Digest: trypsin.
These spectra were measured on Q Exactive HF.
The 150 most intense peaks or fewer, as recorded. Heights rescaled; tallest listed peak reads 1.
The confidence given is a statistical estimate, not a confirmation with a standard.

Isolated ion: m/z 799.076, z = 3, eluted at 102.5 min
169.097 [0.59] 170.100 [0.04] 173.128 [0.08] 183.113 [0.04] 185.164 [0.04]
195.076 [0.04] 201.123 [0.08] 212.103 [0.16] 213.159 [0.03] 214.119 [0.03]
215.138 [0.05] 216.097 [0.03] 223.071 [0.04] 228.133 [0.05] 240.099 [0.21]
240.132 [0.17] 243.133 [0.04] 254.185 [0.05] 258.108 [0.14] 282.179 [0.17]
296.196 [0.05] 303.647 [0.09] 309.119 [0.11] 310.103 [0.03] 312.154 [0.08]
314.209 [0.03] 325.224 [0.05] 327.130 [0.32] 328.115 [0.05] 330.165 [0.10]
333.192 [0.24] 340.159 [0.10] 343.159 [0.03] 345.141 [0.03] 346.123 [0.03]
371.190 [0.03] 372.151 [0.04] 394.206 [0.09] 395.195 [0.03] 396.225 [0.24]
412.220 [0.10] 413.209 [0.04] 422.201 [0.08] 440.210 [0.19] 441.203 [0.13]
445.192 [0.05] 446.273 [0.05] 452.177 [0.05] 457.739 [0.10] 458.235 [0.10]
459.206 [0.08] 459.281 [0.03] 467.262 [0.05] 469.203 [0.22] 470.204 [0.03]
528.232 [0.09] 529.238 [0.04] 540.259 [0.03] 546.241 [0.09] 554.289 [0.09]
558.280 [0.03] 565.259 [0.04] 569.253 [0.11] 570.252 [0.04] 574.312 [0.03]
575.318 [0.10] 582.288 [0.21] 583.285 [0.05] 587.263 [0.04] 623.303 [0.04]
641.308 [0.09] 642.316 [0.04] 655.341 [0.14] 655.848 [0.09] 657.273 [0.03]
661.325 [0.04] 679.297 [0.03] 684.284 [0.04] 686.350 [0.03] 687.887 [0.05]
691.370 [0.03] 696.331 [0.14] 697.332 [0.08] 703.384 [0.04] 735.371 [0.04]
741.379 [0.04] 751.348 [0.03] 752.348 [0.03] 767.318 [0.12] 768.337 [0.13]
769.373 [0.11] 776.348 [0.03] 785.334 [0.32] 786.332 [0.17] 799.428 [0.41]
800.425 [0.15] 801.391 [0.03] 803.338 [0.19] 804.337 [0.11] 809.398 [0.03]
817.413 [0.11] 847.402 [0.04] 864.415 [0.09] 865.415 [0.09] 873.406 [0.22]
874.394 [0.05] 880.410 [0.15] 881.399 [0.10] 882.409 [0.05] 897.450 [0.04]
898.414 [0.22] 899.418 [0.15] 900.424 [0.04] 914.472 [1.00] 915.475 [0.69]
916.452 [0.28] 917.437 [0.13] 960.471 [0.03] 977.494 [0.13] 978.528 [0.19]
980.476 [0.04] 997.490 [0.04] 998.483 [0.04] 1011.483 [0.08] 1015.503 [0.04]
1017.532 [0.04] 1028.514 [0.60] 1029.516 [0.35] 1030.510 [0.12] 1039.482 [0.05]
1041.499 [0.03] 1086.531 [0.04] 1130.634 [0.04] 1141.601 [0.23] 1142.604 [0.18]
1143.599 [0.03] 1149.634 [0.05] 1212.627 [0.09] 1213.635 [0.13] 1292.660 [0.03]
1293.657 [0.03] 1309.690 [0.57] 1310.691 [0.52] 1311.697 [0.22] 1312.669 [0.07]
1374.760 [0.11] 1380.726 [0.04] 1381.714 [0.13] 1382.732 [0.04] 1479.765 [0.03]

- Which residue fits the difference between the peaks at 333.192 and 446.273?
  That is a gap of 113.081, so it matches leucine or isoleucine (L/I) (residue mass 113.084).

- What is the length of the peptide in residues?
  The peptide has 21 residues.

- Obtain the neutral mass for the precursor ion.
  That works out to 2394.206 Da: (m/z − 1.00728) × 3.

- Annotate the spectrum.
  y2 +WK	333.192
y3 +I	446.273
y4 +E	575.318
y5 +Q	703.384
y6 +N	817.413
y7 +P	914.472
y7++	457.739
y8 +N	1028.514
y9 +I	1141.601
y10 +A	1212.627
y11 +P	1309.690
y11++	655.341
y12 +A	1380.726
b2 +EQ	258.108
b3 +S	345.141
b5 +LE	587.263
b7 +DT	803.338
b9 +IV	1015.503
b10 +A	1086.531
y5-NH3	686.350
y7-NH3	897.450
y8-NH3	1011.483
y11-NH3	1292.660
y18-NH3++	1017.532
b2-H2O	240.099
b3-H2O	327.130
b3-NH3	328.115
b4-H2O	440.210
b4-NH3	441.203
b5-H2O	569.253
b6-H2O	684.284
b7-H2O	785.334
b8-H2O	898.414
b9-H2O	997.490
internal-AP	169.097
internal-SL-CO	173.128
internal-SL-H2O	183.113
internal-IV-CO	185.164
internal-SL	201.123
internal-NP	212.103
internal-IV	213.159
internal-TI	215.138
internal-QS	216.097
internal-IN	228.133
internal-APA	240.132
internal-LE	243.133
internal-PAI	282.179
internal-TIV-H2O	296.196
internal-SLE-H2O	312.154
internal-TIV	314.209
internal-SLE	330.165
internal-PNQ	340.159
internal-EDT	346.123
internal-QEI	371.190
internal-NQE	372.151
internal-PAIN	396.225
internal-SLED	445.192
internal-LEDT	459.206
internal-PNQE	469.203
internal-PNQEI	582.288
internal-AP iso1	170.100
internal-PNQE iso1	470.204
b5-H2O iso1	570.252
y11++ iso1	655.848
b7-H2O iso1	786.332
b7 iso1	804.337
b8-H2O iso1	899.418
b8-H2O iso2	900.424
y7 iso1	915.475
y8 iso1	1029.516
y9 iso1	1142.604
y9 iso2	1143.599
y10 iso1	1213.635
y11-NH3 iso1	1293.657
y11 iso1	1310.691
y11 iso2	1311.697

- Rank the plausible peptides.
  EQSLEDTIVAPAINPNQEIWK - near certain

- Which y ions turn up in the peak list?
  y2, y3, y4, y5, y6, y7, y8, y9, y10, y11 and y12.

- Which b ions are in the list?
  b2, b3, b5, b7, b9 and b10.